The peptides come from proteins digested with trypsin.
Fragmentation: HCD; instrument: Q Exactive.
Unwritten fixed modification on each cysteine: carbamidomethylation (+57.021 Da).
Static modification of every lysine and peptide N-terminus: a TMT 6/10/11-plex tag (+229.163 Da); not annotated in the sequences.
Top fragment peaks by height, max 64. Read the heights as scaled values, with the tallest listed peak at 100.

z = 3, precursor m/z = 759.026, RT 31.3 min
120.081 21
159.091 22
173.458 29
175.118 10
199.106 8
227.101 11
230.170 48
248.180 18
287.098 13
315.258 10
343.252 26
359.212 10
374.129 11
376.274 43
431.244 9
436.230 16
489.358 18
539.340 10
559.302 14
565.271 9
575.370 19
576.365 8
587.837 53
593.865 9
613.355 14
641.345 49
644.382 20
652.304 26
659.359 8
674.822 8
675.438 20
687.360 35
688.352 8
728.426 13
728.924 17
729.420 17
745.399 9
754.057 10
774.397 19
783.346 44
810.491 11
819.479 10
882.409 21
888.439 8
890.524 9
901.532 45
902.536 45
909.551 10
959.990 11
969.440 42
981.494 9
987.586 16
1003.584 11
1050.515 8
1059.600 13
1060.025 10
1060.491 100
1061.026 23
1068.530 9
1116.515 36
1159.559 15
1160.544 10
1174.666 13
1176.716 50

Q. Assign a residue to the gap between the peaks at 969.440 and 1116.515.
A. Spacing 147.075 -> phenylalanine (F), residue mass 147.068.

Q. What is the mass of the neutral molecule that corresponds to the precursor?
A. Neutral mass: 2274.056 Da; formula: (m/z − 1.00728) × 3.

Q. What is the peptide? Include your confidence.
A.
1) SNQQSGGGDVFSVMSEGFGR (very high)

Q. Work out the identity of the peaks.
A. 120.081 is immonium F, 175.118 is y1, 230.170 is cleaved tag, 287.098 is GGGD internal, 431.244 is b2, 436.230 is y4, 559.302 is b3, 565.271 is y5, 652.304 is y6, 687.360 is b4, 774.397 is b5, 783.346 is y7, 882.409 is y8, 888.439 is b7, 969.440 is y9, 1060.491 is b9, 1116.515 is y10, 1159.559 is b10